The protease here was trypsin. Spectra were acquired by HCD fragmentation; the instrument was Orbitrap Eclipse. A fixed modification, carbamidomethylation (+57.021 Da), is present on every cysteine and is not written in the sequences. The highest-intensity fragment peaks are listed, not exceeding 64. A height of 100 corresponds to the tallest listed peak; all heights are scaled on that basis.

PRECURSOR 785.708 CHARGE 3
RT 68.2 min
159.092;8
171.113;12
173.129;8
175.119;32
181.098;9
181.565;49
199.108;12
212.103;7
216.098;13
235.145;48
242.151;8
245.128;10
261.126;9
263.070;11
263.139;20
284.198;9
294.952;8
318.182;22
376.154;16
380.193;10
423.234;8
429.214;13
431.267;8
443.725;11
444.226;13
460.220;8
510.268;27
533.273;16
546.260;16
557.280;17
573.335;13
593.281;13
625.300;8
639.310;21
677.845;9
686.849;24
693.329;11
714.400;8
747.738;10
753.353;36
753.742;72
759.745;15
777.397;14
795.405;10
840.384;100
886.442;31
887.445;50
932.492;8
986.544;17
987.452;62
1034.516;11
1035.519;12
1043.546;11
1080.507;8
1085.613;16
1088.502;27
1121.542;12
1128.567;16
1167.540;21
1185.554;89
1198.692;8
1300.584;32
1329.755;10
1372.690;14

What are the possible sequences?
VYSQFK(+42.01)LM(+15.99)DPTFSNESFTR
Conf.: high, 99%

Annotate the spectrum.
[(840.38, "y7"), (1185.55, "y10"), (987.45, "y8"), (235.15, "a2"), (753.35, "y6"), (175.12, "y1"), (1300.58, "y11"), (510.27, "y4"), (1088.50, "y9"), (318.18, "int FK(+42.01)"), (1167.54, "y10-H2O"), (639.31, "y5"), (263.14, "b2"), (546.26, "int K(+42.01)LM(+15.99)D"), (376.15, "int LM(+15.99)D"), (533.27, "int SQFK(+42.01)"), (777.40, "b6-H2O"), (593.28, "y10++"), (216.10, "int SQ"), (171.11, "int PT-CO"), (199.11, "int PT"), (263.07, "int M(+15.99)D"), (795.41, "b6"), (245.13, "b2-H2O"), (181.10, "int PT-H2O"), (284.20, "int K(+42.01)L"), (261.13, "int LM(+15.99)"), (625.30, "b5"), (423.23, "y3"), (431.27, "int FK(+42.01)L"), (460.22, "b4-H2O")]

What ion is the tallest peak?
Peak at m/z 840.384, assigned y7: the last 7 residues (SNESFTR), charge 1+.

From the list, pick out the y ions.
y1, y3, y4, y5, y6, y7, y8, y9, y10 and y11.

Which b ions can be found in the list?
b2, b5 and b6.

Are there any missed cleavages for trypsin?
No missed cleavages.